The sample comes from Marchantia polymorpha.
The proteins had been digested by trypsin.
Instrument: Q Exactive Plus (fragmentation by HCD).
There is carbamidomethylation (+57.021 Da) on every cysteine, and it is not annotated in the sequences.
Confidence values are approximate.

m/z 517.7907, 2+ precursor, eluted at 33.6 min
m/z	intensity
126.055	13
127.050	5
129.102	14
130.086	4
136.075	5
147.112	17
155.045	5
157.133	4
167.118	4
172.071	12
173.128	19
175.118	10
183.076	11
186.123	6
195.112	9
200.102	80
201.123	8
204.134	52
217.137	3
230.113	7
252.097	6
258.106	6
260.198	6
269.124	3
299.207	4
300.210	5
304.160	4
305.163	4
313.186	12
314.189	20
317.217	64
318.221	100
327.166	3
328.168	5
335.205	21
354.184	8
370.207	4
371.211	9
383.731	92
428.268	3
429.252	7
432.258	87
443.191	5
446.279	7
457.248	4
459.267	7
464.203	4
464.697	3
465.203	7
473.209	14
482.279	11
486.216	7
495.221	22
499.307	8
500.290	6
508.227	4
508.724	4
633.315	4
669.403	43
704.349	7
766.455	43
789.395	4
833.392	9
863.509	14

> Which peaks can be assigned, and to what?
175.118 is y1; 459.267 is y4; 669.403 is y6; 335.205 is y6 2+; 766.455 is y7; 383.731 is y7 2+; 863.509 is y8; 432.258 is y8 2+; 172.071 is b2; 269.124 is b3; 155.045 is b2-NH3; 252.097 is b3-NH3

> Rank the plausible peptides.
GNPPPIVNAR (0.99)